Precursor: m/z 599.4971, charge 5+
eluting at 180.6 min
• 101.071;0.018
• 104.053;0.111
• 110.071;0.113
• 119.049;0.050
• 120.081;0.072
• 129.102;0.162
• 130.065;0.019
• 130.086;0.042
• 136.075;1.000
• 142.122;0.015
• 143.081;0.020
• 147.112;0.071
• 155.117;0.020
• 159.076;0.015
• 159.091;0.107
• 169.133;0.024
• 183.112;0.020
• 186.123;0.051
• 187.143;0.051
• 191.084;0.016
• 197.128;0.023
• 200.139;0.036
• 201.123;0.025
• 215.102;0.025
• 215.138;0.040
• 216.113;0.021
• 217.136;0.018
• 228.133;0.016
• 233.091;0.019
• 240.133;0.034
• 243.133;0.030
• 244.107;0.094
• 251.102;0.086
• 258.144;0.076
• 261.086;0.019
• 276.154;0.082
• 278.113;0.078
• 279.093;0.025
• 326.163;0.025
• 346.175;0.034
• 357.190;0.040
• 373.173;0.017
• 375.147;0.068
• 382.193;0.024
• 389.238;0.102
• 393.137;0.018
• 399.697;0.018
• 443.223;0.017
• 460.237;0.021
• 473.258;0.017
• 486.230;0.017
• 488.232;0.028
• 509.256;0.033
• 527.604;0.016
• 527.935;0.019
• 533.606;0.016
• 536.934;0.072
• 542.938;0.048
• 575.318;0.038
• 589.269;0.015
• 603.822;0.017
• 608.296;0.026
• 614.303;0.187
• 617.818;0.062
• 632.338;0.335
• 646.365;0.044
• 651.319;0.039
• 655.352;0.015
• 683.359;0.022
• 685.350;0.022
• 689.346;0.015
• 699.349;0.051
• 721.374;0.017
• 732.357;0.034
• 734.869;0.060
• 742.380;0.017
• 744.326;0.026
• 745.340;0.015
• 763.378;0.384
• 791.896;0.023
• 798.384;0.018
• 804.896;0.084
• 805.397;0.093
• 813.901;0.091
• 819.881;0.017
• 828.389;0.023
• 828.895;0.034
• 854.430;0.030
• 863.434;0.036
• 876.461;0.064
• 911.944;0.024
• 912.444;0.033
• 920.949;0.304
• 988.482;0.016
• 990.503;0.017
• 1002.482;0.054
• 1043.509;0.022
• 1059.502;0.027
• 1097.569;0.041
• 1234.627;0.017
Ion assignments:
- 101.071: immonium Q
- 104.053: immonium M
- 110.071: immonium H
- 120.081: immonium F
- 129.102: y(1)-H2O
- 130.086: y(1)-NH3
- 136.075: immonium Y
- 147.112: y(1)
- 159.076: int GT
- 159.091: immonium W
- 183.112: int SL-H2O
- 186.123: b(2)
- 200.139: int NI-CO
- 201.123: int SL
- 215.102: int VD
- 215.138: int LE-CO
- 216.113: int GW-CO
- 228.133: int NI
- 243.133: int LE
- 244.107: int GW
- 258.144: y(2)-H2O
- 276.154: y(2)
- 278.113: int YN
- 326.163: b(6) 2+
- 357.190: int GWL
- 373.173: int GTVD
- 375.147: int MGW
- 382.193: y(6) 2+
- 389.238: y(3)
- 393.137: int DYN
- 399.697: b(7) 2+
- 443.223: b(4)
- 486.230: int GWLE
- 488.232: int IMGW
- 509.256: b(14) 3+
- 542.938: b(15) 3+
- 575.318: y(4)
- 614.303: b(17) 3+
- 617.818: b(11) 2+
- 632.338: y(5)
- 651.319: b(6)
- 699.349: b(12) 2+
- 734.869: b(13) 2+
- 763.378: y(6)
- 798.384: b(7)
- 804.896: b(15)-H2O 2+
- 805.397: b(15)-H2O 2+ isotope
- 813.901: b(15) 2+
- 854.430: b(16)-H2O 2+
- 863.434: b(16) 2+
- 876.461: y(7)
- 911.944: b(17)-H2O 2+
- 912.444: b(17)-NH3 2+
- 920.949: b(17) 2+
- 990.503: y(8)
- 1002.482: b(18) 2+
- 1059.502: b(19) 2+
- 1097.569: b(10)
- 1234.627: b(11)
Peptide: GKQEAHFSLVHYAGTVDYNIMGWLEK
Estimated confidence: almost certain
Modified residues: none; Molecular formula: C137H201N35O39S; Monoisotopic mass: 2992.4542 Da; Precursor error: -1.7 ppm; Intensity explained: 82%; Species: Mus musculus; Precursor neutral mass: 2992.449 Da; Order taken from the database: G1-K2, Q3-E4, A5-H6, S8-V10

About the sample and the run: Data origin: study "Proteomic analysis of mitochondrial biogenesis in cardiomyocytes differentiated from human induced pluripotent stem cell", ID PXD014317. Species listed for the study: Homo sapiens and Mus musculus. Conditions of this sample: material: heart; time: adult (90 days); extract: mitochondria-enriched protein extract. Digestion enzyme: trypsin. The measurements were made on Q Exactive.